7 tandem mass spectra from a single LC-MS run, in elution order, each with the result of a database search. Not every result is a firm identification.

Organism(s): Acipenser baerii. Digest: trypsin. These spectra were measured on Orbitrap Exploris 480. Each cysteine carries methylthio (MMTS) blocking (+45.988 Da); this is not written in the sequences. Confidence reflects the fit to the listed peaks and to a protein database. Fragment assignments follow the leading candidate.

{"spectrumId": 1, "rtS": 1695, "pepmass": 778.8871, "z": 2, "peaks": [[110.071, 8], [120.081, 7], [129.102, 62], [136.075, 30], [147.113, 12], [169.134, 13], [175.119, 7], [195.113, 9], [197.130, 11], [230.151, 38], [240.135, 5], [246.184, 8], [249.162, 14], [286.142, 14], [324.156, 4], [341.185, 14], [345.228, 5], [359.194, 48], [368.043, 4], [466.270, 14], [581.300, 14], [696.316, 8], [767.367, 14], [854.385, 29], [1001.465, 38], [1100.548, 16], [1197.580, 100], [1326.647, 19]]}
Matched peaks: 120.081 = imm(F), 129.102 = y(1)-H2O, 136.075 = imm(Y), 147.113 = y(1), 169.134 = int. PV-CO, 197.130 = int. PV, 230.151 = b(2), 246.184 = y(2), 341.185 = b(3)-H2O, 359.194 = b(3), 466.270 = y(4), 581.300 = y(5), 696.316 = y(6), 767.367 = y(7), 854.385 = y(8), 1001.465 = y(9), 1100.548 = y(10), 1197.580 = y(11), 1326.647 = y(12)
Peptide call: TKEPVFSADDGYVK isolated at M+1 - confident
Theoretical neutral mass: 1554.7566 Da
Measured neutral mass: 1555.760 Da (M+1 peak)
Stretches of unproven order: T1-K2, G11-Y12

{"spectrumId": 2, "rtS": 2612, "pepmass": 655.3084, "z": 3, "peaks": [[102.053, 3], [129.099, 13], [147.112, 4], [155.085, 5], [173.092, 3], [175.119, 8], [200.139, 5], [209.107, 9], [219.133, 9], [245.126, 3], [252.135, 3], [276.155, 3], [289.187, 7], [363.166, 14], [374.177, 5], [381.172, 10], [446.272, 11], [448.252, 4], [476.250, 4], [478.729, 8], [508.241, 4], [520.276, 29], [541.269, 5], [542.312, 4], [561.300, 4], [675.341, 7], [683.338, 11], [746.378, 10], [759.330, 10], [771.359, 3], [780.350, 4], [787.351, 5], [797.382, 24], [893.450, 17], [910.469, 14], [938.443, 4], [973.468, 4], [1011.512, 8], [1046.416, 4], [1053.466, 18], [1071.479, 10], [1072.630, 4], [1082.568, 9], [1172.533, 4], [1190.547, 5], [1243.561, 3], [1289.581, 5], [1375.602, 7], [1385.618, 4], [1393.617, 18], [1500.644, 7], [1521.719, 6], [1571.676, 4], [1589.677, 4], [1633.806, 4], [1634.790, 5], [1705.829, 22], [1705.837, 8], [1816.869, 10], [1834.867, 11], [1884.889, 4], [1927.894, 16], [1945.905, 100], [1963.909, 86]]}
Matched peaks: 102.053 = a(1), 175.119 = y(1), 245.126 = y(2)-NH3, 446.272 = y(4), 561.300 = y(5), 675.341 = y(6), 746.378 = y(7), 893.450 = y(8), 1046.416 = y(9), 1053.466 = b(9)-H2O, 1071.479 = b(9), 1289.581 = b(11), 1375.602 = y(12)-H2O, 1385.618 = b(12)-H2O, 1393.617 = y(12), 1500.644 = b(13)-H2O, 1521.719 = y(13), 1571.676 = b(14)-H2O, 1589.677 = b(14), 1634.790 = y(14), 1705.837 = y(15), 1816.869 = y(16)-H2O, 1834.867 = y(16), 1963.909 = precursor
Peptide call: EEALKPLHDFANDAISR with a calcium ion in place of two protons (+37.947 Da); the site is not settled - fairly confident
Measured neutral mass: 1962.903 Da

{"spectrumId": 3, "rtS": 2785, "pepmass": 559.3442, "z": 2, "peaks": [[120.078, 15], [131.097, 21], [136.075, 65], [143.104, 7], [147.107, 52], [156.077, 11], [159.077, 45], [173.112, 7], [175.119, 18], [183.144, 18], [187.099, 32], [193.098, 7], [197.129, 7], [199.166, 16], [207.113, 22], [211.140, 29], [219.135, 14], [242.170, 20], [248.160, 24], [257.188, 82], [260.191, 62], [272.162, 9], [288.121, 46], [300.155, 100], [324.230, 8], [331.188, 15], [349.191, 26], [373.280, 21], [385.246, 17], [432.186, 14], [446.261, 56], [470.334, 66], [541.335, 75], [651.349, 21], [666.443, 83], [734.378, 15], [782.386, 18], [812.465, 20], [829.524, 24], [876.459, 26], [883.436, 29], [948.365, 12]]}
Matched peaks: 159.077 = b(2), 175.119 = y(1), 272.162 = b(3), 541.335 = b(5)
Peptide call: GTIRLLMRR isolated at M+2 - doubtful
Measured neutral mass: 1116.674 Da (M+2 peak)

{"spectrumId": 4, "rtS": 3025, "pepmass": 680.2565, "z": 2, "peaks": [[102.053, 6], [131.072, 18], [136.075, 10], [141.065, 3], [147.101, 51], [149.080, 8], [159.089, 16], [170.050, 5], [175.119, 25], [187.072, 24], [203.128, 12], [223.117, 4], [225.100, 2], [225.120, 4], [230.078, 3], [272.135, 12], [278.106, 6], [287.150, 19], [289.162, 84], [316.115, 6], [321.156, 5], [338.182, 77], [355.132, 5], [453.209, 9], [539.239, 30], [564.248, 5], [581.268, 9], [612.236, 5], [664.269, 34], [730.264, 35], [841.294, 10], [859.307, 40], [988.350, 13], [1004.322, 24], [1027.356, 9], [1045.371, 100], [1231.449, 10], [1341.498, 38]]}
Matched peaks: 136.075 = imm(Y), 159.089 = imm(W), 175.119 = y(1), 187.072 = int. GE, 287.150 = a(2), 316.115 = int. GEE, 321.156 = y(2)-NH3, 338.182 = y(2), 453.209 = y(3), 581.268 = y(4), 612.236 = b(5)-H2O, 730.264 = y(5), 841.294 = y(6)-H2O, 859.307 = y(6), 988.350 = y(7), 1004.322 = b(8)-H2O, 1027.356 = y(8)-H2O, 1045.371 = y(8), 1231.449 = y(9)
Peptide call: QWGEECQDYR - confident
Theoretical neutral mass: 1358.5020 Da
Measured neutral mass: 1358.498 Da
Peptide ends: one end was not made by the enzyme
Stretches of unproven order: none

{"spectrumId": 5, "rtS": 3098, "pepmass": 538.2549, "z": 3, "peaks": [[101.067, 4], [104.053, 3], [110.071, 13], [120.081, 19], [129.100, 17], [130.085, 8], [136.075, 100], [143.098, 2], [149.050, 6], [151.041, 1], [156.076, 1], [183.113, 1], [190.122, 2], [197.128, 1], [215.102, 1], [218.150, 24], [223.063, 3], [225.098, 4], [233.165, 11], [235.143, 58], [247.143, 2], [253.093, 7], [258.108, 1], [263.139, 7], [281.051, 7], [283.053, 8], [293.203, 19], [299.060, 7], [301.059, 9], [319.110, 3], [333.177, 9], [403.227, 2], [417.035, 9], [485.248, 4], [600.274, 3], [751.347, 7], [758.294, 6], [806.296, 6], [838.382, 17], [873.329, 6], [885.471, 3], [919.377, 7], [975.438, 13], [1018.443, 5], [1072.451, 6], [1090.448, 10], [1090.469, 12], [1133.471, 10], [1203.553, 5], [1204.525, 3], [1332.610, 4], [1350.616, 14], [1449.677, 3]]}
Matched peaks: 101.067 = y(2)-NH3^2, 110.071 = imm(H), 120.081 = imm(F), 129.100 = y(1)-H2O, 130.085 = y(1)-NH3, 136.075 = imm(Y), 215.102 = int. VD, 218.150 = y(2), 225.098 = int. HS, 235.143 = a(2), 247.143 = int. VF, 253.093 = int. DH, 263.139 = b(2), 333.177 = y(3), 751.347 = y(7), 838.382 = y(8), 975.438 = y(9), 1072.451 = y(10)-H2O, 1090.469 = y(10), 1203.553 = y(11), 1332.610 = y(12)-H2O, 1350.616 = y(12), 1449.677 = y(13)
Peptide call: YVFIDHSGCLVDAK - leaning
Measured neutral mass: 1611.743 Da

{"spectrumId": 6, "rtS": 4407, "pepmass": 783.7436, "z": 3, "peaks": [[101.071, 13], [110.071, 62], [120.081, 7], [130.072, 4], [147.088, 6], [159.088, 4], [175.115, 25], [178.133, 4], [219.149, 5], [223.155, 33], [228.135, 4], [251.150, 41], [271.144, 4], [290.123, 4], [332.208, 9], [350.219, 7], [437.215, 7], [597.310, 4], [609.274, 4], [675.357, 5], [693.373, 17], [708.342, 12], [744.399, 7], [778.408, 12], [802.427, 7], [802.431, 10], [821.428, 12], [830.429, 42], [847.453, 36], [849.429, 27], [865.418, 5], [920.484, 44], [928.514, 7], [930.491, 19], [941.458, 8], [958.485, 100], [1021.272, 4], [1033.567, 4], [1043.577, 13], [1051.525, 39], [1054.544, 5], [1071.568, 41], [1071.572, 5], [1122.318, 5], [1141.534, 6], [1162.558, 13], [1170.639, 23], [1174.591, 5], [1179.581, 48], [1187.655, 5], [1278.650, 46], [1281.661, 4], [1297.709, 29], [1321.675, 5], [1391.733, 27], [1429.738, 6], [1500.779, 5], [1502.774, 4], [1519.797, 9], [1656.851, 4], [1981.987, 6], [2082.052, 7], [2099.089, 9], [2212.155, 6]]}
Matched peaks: 101.071 = imm(Q), 110.071 = imm(H), 120.081 = imm(F), 223.155 = a(2), 228.135 = int. VQ, 251.150 = b(2), 332.208 = b(3)-H2O, 350.219 = b(3), 437.215 = y(3), 675.357 = b(6)-H2O, 693.373 = b(6), 778.408 = y(6), 802.431 = a(7), 830.429 = b(7), 920.484 = y(8), 930.491 = a(8), 941.458 = b(8)-NH3, 958.485 = b(8), 1043.577 = a(9), 1051.525 = y(9), 1054.544 = b(9)-NH3, 1071.568 = b(9), 1162.558 = y(10)-NH3, 1170.639 = b(10), 1179.581 = y(10), 1278.650 = y(11), 1281.661 = b(11)-NH3, 1391.733 = y(12), 1429.738 = b(12), 1500.779 = b(13), 1502.774 = y(13)-NH3, 1519.797 = y(13), 1656.851 = y(14), 1981.987 = y(17)-H2O, 2082.052 = y(18)-NH3, 2099.089 = y(18), 2212.155 = y(19)
Peptide call: HLVQTNHQIVQMAAELVFDR - confident
Theoretical neutral mass: 2348.2059 Da
Measured neutral mass: 2348.209 Da
Peptide ends: one end was not made by the enzyme
Stretches of unproven order: Q4-N6, E15-V17, F18-R20

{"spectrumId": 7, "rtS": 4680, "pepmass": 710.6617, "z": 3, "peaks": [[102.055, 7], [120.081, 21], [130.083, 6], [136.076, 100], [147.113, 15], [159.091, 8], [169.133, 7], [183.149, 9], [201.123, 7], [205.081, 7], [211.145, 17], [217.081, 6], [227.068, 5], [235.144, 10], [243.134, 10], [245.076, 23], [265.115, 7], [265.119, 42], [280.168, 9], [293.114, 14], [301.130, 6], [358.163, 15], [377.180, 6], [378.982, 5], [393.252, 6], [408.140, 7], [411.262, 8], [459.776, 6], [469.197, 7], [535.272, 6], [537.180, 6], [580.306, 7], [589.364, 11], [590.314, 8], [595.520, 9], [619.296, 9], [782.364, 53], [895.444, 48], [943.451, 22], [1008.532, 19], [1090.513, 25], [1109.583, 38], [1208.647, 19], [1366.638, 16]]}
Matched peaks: 102.055 = imm(E), 120.081 = imm(F), 136.076 = imm(Y), 147.113 = y(1), 217.081 = int. ED-CO, 227.068 = int. ED-H2O, 243.134 = int. EL, 245.076 = int. ED, 265.119 = a(2), 293.114 = b(2), 358.163 = int. DEL, 408.140 = b(3), 537.180 = b(4), 590.314 = y(5), 619.296 = y(10)^2, 943.451 = y(8), 1090.513 = y(9), 1366.638 = y(11)
Peptide call: YEDELIEFFSHETENVK isolated at M+1 - confident
Theoretical neutral mass: 2127.9637 Da
Measured neutral mass: 2128.963 Da (M+1 peak)
Stretches of unproven order: Y1-E2, S10-E12, T13-V16